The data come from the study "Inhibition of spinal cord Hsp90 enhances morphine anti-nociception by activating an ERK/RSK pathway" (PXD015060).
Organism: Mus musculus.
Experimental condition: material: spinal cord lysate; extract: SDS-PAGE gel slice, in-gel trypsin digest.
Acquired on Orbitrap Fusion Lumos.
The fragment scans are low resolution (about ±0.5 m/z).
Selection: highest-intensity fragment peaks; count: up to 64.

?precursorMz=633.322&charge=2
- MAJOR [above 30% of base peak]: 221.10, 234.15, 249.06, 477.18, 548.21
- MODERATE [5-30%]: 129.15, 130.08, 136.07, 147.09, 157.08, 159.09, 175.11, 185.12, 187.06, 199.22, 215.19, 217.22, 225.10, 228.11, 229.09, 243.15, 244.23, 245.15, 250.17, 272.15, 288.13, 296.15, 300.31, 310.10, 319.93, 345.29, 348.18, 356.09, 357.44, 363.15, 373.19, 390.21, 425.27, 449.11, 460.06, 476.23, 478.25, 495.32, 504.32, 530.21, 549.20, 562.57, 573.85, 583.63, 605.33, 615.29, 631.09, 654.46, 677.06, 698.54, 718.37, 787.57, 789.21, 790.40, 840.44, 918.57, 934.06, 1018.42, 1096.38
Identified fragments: 147.09 y1+ +K | 234.15 y2+ +S | 363.15 y3+ +E | 476.23 y4+ +L | 605.33 y5+ +E | 718.37 y6+ +I | 918.57 y8+ +EA | 249.06 b2+ +(-nh3)-QH | 348.18 b3+ +V | 477.18 b4+ +E | 548.21 b5+ +A | 129.15 y1-H2O+ | 460.06 b4-NH3+ | 530.21 b5-H2O+ | 221.10 a2+ | 449.11 a4+ | 478.25 b4+ M+1 | 549.20 b5+ M+1
Possible identities:
* (-nh3)-QHVEAIELESK: 0.99
Formula: C55H88N14O20
Monoisotopic mass: 1264.6299 Da
Matched intensity: 52%
Bonds covered: 9 of 10
Protein match: Kinectin (Ktn1, Q61595)
Protein positions: 1039-1049
Taxon: Mus musculus
Precursor neutral mass: 1264.629 Da
Stretches of unproven order: Q1-H2